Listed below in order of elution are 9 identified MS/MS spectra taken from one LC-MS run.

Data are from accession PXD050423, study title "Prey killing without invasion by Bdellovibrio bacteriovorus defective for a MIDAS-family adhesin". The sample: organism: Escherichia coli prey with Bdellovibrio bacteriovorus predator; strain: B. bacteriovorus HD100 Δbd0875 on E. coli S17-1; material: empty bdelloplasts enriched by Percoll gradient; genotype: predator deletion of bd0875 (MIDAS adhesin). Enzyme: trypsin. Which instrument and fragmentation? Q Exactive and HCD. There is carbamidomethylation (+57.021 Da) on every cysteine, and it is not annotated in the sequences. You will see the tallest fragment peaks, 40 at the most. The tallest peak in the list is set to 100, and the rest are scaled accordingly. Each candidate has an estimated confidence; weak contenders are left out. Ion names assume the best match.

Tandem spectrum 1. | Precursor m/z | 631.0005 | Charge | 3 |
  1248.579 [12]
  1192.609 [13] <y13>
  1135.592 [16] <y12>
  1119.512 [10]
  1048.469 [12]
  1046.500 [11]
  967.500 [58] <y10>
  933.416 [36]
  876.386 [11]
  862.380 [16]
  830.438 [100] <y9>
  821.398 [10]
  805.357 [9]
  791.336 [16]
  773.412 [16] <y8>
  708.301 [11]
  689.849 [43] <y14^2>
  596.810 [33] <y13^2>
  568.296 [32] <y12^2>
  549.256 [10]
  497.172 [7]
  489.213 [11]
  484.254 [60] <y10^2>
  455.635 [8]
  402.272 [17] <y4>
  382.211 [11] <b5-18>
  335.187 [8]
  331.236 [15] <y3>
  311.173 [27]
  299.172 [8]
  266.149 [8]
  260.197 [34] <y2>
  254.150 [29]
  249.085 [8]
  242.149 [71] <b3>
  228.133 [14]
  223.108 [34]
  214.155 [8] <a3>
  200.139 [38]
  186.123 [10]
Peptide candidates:
1) AGIASLWGPAHGGANEAALK | 0.99
Molecular formula: C84H131N25O25
Termini: one end was not made by the enzyme

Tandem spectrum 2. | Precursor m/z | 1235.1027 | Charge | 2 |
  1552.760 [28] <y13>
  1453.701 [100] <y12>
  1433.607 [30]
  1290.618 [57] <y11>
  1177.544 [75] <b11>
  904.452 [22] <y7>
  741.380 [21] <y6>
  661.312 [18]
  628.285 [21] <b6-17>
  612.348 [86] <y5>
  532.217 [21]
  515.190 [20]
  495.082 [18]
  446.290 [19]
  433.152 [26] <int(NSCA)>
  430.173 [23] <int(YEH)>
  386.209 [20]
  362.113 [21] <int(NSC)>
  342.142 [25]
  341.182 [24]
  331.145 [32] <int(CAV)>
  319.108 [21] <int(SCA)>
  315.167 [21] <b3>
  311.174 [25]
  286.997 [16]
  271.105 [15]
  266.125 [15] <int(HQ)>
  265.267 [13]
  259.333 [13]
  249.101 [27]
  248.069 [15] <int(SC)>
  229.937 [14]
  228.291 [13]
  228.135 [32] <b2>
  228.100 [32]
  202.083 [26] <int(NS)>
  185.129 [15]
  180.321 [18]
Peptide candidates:
1) LNSCAVAAQVYIGSEYEHQSIK as its M+2 isotope | 0.90
Molecular formula: C107H167N29O36S

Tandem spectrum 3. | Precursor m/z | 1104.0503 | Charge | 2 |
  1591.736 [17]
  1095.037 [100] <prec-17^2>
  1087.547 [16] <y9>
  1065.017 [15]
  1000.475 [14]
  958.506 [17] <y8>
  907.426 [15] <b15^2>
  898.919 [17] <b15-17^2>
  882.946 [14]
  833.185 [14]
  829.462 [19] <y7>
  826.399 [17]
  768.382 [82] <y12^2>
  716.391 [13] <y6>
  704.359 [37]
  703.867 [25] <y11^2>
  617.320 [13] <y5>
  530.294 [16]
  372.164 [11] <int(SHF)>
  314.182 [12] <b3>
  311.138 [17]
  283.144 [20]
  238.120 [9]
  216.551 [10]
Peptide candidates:
1) NKAELDEYREELVSHFAR as its M+1 isotope | 0.99
Molecular formula: C96H148N28O32

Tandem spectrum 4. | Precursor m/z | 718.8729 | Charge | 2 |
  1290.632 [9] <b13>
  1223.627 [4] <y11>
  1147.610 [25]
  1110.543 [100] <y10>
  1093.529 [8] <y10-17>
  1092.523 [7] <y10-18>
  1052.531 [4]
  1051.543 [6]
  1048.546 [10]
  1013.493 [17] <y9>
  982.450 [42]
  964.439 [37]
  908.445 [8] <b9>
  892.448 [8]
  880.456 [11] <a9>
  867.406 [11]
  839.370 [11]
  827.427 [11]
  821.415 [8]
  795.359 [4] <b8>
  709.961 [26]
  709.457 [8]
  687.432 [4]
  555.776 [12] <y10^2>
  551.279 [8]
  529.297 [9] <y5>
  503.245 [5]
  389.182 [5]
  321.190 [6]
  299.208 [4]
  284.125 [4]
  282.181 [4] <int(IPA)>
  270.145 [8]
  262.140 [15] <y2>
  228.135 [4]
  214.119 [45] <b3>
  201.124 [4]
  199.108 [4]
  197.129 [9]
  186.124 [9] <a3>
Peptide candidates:
1) GGVIPGEYIPAVDK and a sodium ion in place of a proton (+21.982 Da), position not fixed by the fragments | 0.90

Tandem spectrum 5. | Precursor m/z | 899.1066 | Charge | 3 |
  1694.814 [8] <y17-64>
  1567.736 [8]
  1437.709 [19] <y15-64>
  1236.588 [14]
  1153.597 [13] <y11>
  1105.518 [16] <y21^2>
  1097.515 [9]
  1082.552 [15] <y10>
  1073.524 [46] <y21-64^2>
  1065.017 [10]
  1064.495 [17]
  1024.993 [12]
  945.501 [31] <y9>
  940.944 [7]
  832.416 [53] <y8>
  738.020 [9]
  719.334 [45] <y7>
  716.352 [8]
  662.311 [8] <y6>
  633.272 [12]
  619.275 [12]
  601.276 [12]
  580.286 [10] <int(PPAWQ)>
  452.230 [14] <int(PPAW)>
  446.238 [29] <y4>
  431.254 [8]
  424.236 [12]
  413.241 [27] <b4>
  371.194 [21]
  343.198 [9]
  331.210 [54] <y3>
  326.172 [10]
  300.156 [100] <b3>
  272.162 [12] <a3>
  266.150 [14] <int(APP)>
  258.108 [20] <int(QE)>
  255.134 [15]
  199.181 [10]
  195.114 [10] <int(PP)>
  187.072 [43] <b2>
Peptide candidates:
1) DALLAPPAWQEGGSM(ox)AHLLGTDDVGR as its M+2 isotope | 0.90
Molecular formula: C116H181N33O39S

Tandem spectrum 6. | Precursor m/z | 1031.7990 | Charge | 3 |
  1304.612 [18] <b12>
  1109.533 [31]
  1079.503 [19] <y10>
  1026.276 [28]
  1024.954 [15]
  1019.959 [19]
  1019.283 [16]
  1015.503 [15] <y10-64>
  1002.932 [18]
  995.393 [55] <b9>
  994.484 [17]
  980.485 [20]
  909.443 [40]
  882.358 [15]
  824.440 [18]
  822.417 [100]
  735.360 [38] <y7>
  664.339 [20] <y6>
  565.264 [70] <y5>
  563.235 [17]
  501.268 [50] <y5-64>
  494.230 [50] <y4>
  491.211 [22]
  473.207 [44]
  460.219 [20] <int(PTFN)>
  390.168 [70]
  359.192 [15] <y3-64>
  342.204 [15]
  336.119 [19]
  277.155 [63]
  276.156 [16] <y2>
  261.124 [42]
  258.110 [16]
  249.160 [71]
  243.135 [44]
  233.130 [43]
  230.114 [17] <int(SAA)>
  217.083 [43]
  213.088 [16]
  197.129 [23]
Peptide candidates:
1) MGTMDPTFNPVITDDSAAFSEQAVAAM(ox)EK as its M+3 isotope | 0.90
Molecular formula: C131H204N32O48S3

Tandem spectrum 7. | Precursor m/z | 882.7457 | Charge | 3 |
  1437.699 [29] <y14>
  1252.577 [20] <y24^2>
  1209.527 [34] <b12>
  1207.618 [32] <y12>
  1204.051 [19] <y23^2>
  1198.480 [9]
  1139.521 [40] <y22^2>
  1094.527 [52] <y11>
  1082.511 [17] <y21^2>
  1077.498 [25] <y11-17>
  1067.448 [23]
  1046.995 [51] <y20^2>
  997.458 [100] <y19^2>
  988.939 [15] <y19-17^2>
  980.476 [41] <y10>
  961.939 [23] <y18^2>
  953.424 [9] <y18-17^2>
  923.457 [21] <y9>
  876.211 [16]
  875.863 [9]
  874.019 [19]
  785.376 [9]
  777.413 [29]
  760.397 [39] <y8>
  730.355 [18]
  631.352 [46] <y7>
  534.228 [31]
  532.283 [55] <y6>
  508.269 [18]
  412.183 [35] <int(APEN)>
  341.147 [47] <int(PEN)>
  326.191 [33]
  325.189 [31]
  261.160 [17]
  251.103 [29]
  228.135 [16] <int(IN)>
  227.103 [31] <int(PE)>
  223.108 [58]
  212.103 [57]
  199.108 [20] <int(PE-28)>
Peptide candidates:
1) AAPENAVANAYDMVINGYEVGGGSVR plus a sodium ion in place of a proton (+21.982 Da), site not determined | 0.90

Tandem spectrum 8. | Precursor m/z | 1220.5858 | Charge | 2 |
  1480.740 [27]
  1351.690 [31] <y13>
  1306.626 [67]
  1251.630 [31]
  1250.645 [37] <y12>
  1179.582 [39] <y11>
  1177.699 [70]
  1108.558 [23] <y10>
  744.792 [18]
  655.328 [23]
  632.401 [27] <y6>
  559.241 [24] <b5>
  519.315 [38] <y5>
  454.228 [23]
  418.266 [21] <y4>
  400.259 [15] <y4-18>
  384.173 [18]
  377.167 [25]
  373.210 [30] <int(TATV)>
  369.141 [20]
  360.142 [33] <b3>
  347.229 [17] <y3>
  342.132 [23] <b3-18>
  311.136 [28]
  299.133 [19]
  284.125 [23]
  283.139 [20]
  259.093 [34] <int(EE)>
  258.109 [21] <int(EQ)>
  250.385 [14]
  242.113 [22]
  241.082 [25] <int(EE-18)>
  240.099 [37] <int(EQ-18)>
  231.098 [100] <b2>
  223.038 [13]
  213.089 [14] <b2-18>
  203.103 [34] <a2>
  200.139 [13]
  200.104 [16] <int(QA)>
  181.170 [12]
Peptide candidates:
1) TEEQASSVEQTAASMEQ(deam)ITATVK | 0.90
Molecular formula: C99H166N26O43S

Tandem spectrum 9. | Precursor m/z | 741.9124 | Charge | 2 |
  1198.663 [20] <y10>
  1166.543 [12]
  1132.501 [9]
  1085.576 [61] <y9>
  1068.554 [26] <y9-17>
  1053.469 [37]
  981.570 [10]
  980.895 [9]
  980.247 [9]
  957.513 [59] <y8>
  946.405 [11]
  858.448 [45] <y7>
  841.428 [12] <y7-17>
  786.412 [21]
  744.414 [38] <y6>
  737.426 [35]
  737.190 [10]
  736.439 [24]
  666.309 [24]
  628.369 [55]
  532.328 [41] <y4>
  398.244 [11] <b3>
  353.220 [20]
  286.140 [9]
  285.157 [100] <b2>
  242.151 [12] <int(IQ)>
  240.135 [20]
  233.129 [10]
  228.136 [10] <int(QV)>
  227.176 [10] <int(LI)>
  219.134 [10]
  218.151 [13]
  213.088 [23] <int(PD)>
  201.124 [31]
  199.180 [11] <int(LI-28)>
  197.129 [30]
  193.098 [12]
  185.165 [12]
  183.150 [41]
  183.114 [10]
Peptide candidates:
1) (carb)-QLIQVNPDILMR | 0.85
Molecular formula: C64H111N19O19S